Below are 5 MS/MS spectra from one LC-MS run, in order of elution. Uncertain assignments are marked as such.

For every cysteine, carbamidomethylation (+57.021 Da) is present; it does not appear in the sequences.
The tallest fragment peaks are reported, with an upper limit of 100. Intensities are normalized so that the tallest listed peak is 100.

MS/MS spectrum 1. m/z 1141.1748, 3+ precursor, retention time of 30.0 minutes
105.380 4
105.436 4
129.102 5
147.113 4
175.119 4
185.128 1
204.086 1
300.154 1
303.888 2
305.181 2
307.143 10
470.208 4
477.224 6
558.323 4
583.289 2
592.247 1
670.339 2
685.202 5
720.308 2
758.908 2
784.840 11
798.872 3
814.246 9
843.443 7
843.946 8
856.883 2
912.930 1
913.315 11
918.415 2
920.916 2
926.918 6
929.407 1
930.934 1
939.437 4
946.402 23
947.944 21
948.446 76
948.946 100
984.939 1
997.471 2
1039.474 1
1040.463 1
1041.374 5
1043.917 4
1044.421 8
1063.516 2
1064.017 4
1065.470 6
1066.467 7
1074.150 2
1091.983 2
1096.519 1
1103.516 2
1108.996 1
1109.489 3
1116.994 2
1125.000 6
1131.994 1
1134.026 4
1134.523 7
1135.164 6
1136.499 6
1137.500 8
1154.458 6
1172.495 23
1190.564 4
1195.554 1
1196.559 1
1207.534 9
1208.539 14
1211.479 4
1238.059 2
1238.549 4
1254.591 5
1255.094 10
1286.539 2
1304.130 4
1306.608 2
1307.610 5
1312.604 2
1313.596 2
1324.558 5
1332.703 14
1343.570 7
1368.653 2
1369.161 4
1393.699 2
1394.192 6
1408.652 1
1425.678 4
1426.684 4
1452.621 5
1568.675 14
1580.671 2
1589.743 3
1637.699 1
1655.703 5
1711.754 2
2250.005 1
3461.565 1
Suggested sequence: SDDN(+0.98)DHEVGALGLQQGKSPGAGNPEPEQDCAAR picked at isotope +1
ID confidence: probable, 90%
Formula: C137H214N44O57S
Protein: Myosin light chain kinase 3 (MYLK3, Q32MK0)
Interpreted peaks: 175.119 [y1] | 477.224 [y4] | 592.247 [y5] | 720.308 [y6] | 946.402 [y8] | 1172.495 [y10] | 1286.539 [y11] | 1343.570 [y12] | 1568.675 [y15] | 784.840 [y15 2+] | 1655.703 [y16] | 920.916 [y18 2+] | 984.939 [y19 2+] | 1134.026 [y22 2+] | 1190.564 [y23 2+] | 1254.591 [y25 2+] | 1304.130 [y26 2+] | 1368.653 [y27 2+] | 685.202 [b6] | 814.246 [b7] | 913.315 [b8] | 1041.374 [b10] | 1154.458 [b11] | 1211.479 [b12] | 1324.558 [b13] | 1452.621 [b14] | 1580.671 [b15] | 1637.699 [b16] | 926.918 [b18 2+] | 1039.474 [b21 2+] | 1125.000 [b23 2+] | 1238.059 [b25 2+] | 1040.463 [y20-NH3 2+] | 1096.519 [y21-H2O 2+] | 2250.005 [y22-NH3] | 1135.164 [prec-NH3 3+] | 1134.523 [y22 2+ isotope] | 1255.094 [y25 2+ isotope] | 1369.161 [y27 2+ isotope]

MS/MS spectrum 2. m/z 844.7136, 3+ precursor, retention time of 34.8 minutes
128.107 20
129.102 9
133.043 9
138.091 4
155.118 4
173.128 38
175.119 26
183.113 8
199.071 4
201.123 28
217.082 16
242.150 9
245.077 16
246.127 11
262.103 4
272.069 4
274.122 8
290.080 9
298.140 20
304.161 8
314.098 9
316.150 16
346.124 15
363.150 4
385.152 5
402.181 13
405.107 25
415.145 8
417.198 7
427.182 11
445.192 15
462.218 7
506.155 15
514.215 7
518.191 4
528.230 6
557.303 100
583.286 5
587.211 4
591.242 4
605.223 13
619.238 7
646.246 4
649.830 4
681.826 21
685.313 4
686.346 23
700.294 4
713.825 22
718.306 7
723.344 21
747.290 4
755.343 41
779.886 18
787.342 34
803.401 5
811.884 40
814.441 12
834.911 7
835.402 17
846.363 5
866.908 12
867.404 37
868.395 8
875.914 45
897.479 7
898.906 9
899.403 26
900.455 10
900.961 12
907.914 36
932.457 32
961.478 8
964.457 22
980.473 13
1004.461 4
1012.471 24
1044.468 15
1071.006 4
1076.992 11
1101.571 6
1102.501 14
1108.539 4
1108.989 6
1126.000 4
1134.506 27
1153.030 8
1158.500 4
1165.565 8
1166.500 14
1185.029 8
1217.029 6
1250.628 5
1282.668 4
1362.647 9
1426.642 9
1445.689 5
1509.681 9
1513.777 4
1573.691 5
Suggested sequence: VTDECIQIMGGM(+31.99)GFM(+15.99)KEPGVER
ID confidence: favoured, 80%
Next best: VTDECIQIM(+15.99)GGMGFM(+31.99)KEPGVER [outside chance, 5%]; VTDECIQIM(+15.99)GGM(+31.99)GFMKEPGVER [outside chance, 5%]
Protein: Very long-chain specific acyl-CoA dehydrogenase, mitochondrial (ACADVL, P49748)
Interpreted peaks for the first candidate: 175.119 [y1] | 304.161 [y2] | 557.303 [y5] | 686.346 [y6] | 814.441 [y7] | 961.478 [y8] | 1108.539 [y9] | 1165.565 [y10] | 583.286 [y10 2+] | 1573.691 [y14] | 787.342 [y14 2+] | 907.914 [y16 2+] | 964.457 [y17 2+] | 1044.468 [y18 2+] | 1108.989 [y19 2+] | 1166.500 [y20 2+] | 1217.029 [y21 2+] | 201.123 [b2] | 316.150 [b3] | 445.192 [b4] | 605.223 [b5] | 718.306 [b6] | 846.363 [b7] | 897.479 [y8-CH4SO] | 1101.571 [y10-CH4SO] | 1509.681 [y14-CH4SO] | 755.343 [y14-CH4SO 2+] | 875.914 [y16-CH4SO 2+] | 898.906 [y16-H2O 2+] | 899.403 [y16-NH3 2+] | 932.457 [y17-CH4SO 2+] | 1012.471 [y18-CH4SO 2+] | 1076.992 [y19-CH4SO 2+] | 1134.506 [y20-CH4SO 2+] | 1185.029 [y21-CH4SO 2+] | 183.113 [b2-H2O] | 298.140 [b3-H2O] | 427.182 [b4-H2O] | 587.211 [b5-H2O] | 700.294 [b6-H2O] | 173.128 [a2] | 417.198 [a4] | 199.071 [int. TD-H2O] | 217.082 [int. TD] | 242.150 [int. IQ] | 245.077 [int. DE] | 246.127 [int. CI-CO] | 272.069 [int. EC-H2O] | 274.122 [int. CI] | 290.080 [int. EC] | 346.124 [int. TDE] | 402.181 [int. CIQ] | 405.107 [int. DEC] | 506.155 [int. TDEC] | 518.191 [int. DECI] | 133.043 [imm(C(cam))]

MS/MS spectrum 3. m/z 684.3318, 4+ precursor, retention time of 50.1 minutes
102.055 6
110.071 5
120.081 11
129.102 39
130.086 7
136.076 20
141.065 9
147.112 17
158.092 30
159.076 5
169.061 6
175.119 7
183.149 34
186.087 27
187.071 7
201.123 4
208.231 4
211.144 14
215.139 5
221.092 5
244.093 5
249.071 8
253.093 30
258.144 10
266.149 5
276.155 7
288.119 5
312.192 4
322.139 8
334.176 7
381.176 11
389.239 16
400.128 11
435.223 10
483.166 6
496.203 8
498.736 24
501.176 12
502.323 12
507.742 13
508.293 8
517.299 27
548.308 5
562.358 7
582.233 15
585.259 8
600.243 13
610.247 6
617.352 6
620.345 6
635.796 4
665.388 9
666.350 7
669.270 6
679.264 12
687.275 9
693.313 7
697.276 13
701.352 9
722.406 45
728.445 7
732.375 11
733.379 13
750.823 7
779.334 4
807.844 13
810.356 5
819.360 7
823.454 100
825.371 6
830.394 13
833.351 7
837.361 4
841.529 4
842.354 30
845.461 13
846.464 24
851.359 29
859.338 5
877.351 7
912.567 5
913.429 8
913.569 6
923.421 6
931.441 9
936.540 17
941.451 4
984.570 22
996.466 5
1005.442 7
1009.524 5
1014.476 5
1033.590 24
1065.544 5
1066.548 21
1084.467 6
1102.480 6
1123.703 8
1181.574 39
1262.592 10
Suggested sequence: DHM(+15.99)TVSW(+3.99)KPPADDGGSPITGYLLEK
ID confidence: probable, 90%
Formula: C120H184N30O41S
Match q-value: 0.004
Protein: Titin (TTN, Q8WZ42)
Interpreted peaks: 147.112 [y1] | 276.155 [y2] | 389.239 [y3] | 502.323 [y4] | 665.388 [y5] | 722.406 [y6] | 823.454 [y7] | 936.540 [y8] | 1033.590 [y9] | 517.299 [y9 2+] | 253.093 [b2] | 400.128 [b3] | 501.176 [b4] | 600.243 [b5] | 687.275 [b6] | 877.351 [b7] | 1005.442 [b8] | 635.796 [b11 2+] | 693.313 [b12 2+] | 750.823 [b13 2+] | 779.334 [b14 2+] | 807.844 [b15 2+] | 851.359 [b16 2+] | 129.102 [y1-H2O] | 130.086 [y1-NH3] | 258.144 [y2-H2O] | 508.293 [y9-H2O 2+] | 666.350 [y13-H2O 2+] | 483.166 [b4-H2O] | 582.233 [b5-H2O] | 669.270 [b6-H2O] | 859.338 [b7-H2O] | 941.451 [b8-CH4SO] | 842.354 [b16-H2O 2+] | 141.065 [int. TG-H2O] | 159.076 [int. TG] | 183.149 [int. PI-CO] | 187.071 [int. AD] | 201.123 [int. TV] | 211.144 [int. PI] | 215.139 [int. IT] | 221.092 [int. GY] | 266.149 [int. PPA] | 312.192 [int. PIT] | 322.139 [int. TGY] | 334.176 [int. GYL] | 381.176 [int. PPAD] | 435.223 [int. ITGY] | 496.203 [int. PPADD] | 102.055 [imm(E)] | 110.071 [imm(H)] | 136.076 [imm(Y)]

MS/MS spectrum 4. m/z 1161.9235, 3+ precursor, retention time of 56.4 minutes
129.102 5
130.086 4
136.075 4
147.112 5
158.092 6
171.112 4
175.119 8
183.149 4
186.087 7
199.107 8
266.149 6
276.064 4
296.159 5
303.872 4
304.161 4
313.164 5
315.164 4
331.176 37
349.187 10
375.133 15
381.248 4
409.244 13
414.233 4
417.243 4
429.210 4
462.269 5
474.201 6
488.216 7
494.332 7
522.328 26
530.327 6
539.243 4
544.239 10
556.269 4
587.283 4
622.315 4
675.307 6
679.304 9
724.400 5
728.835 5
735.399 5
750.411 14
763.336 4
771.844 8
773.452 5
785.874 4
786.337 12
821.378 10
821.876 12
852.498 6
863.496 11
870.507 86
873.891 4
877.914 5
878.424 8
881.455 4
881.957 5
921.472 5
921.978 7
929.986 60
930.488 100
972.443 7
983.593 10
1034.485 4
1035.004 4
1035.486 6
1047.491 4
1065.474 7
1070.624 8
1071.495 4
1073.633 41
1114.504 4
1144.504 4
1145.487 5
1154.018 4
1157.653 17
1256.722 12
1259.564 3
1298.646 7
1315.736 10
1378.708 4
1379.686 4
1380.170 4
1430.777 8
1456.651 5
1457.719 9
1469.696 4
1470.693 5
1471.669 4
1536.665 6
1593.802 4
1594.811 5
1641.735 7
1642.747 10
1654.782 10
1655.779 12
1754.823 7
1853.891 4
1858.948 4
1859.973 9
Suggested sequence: NAPTPQEFREGEDAVIVCDVVSSLPPTIIW(+15.99)K
ID confidence: probable, 90%
Formula: C155H243N39O50S
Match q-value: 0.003
Protein: Neural cell adhesion molecule 1 (NCAM1, P13591)
Interpreted peaks: 147.112 [y1] | 349.187 [y2] | 462.269 [y3] | 773.452 [y6] | 870.507 [y7] | 983.593 [y8] | 1070.624 [y9] | 1157.653 [y10] | 1256.722 [y11] | 186.087 [b2] | 771.844 [b14 2+] | 1641.735 [b15] | 821.378 [b15 2+] | 1754.823 [b16] | 877.914 [b16 2+] | 1853.891 [b17] | 1114.504 [b20 2+] | 129.102 [y1-H2O] | 130.086 [y1-NH3] | 331.176 [y2-H2O] | 852.498 [y7-H2O] | 763.336 [b14-NH3 2+] | 158.092 [a2] | 296.159 [int. PTP] | 375.133 [int. VCD] | 409.244 [int. LPPT] | 474.201 [int. VCDV] | 488.216 [int. IVCD] | 522.328 [int. PPTII] | 724.400 [int. PPTIIW(+15.99)] | 821.876 [b15 2+ isotope] | 1642.747 [b15 isotope]

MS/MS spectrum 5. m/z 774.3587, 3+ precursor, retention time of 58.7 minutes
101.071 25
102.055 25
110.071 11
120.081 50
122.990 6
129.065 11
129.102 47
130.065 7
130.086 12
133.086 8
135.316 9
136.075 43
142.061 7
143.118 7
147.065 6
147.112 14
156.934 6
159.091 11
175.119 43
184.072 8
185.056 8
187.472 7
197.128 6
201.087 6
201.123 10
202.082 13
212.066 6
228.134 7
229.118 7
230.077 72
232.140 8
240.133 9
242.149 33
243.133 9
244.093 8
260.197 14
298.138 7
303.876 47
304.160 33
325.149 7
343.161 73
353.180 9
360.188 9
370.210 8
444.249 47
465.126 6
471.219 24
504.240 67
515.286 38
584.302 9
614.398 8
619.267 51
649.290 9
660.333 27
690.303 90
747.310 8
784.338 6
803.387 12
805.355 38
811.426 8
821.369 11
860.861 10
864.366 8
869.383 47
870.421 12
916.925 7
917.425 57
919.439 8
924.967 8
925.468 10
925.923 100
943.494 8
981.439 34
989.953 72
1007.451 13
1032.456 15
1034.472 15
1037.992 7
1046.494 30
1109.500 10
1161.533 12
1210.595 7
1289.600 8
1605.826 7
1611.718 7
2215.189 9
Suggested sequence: NDLQLQVQAEQDNLADAEER with a sodium ion in place of a proton (+21.982 Da); the site is not settled
ID confidence: probable, 90%
Protein: Myosin-7 (MYH7, P12883)
Interpreted peaks: 175.119 [y1] | 304.160 [y2] | 504.240 [y4] | 619.267 [y5] | 690.303 [y6] | 803.387 [y7] | 917.425 [y8] | 1032.456 [y9] | 805.355 [y14 2+] | 869.383 [y15 2+] | 925.923 [y16 2+] | 989.953 [y17 2+] | 1046.494 [y18 2+] | 230.077 [b2] | 343.161 [b3] | 471.219 [b4] | 584.302 [b5] | 811.426 [b7] | 1289.600 [b11] | 747.310 [y13-NH3 2+] | 860.861 [y15-NH3 2+] | 916.925 [y16-H2O 2+] | 981.439 [y17-NH3 2+] | 1037.992 [y18-NH3 2+] | 212.066 [b2-H2O] | 325.149 [b3-H2O] | 202.082 [a2] | 201.087 [int. AE] | 201.123 [int. DL-CO] | 228.134 [int. QV] | 229.118 [int. DL] | 242.149 [int. LQ] | 244.093 [int. QD] | 370.210 [int. QLQ] | 101.071 [imm(Q)] | 102.055 [imm(E)]

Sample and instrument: Sample: Homo sapiens. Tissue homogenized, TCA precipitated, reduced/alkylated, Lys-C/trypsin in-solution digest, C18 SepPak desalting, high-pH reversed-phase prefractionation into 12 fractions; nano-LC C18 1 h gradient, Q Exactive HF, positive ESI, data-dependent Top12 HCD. Sample details: material: right atrium biopsy; clinical group: mitral valve regurgitation; fraction: 10. Proteolysis was carried out with trypsin. Fragmentation was carried out by HCD.